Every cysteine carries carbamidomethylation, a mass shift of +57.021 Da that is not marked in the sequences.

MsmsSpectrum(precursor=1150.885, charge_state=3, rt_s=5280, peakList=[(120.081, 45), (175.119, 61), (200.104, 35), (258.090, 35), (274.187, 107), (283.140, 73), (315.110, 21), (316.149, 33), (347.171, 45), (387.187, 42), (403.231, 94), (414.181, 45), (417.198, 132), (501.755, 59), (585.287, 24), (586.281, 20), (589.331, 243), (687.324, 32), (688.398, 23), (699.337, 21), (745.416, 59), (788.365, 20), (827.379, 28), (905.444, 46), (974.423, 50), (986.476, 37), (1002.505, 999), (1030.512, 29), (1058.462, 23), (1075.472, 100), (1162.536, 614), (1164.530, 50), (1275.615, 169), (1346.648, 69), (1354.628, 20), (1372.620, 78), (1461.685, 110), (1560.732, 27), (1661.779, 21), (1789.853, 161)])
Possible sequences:
1) LSDTPANQM[Oxidation]TPSIFAQATVDALCPCGVSVEVR | 0.99
Modified residues: oxidation on M9
Intensity explained: 95%
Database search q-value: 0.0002
Protein: Cytosol aminopeptidase (S-Lap8, Q7K5K9)
Annotated peaks: y9 (1002.51) | y10 (1162.54) | y5 (589.33) | y11 (1275.62) | b17 (1789.85) | b4 (417.20) | y13 (1461.69) | y2 (274.19) | b10 (1075.47) | y3 (403.23) | b13 (1372.62) | internal-PAN (283.14) | y12 (1346.65) | y1 (175.12) | y9++ (501.76) | y7 (745.42) | b9 (974.42) | y8 (905.44) | internal-FAQ (347.17) | imm. F (120.08) | internal-PCGV (414.18) | internal-ATVD (387.19) | internal-CP (258.09) | internal-AQ (200.10) | b3 (316.15) | b8 (827.38) | y14 (1560.73) | b6 (585.29) | y6 (688.40) | internal-PCG (315.11) | b7 (699.34) | y15 (1661.78) | b13-H2O (1354.63)

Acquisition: The origin of the sample is Drosophila melanogaster. Sample details: strain: w1118; material: sperm from seminal vesicles; time: 7 days old; medium: cornmeal medium. The digestion used trypsin. Data acquired on Q Exactive.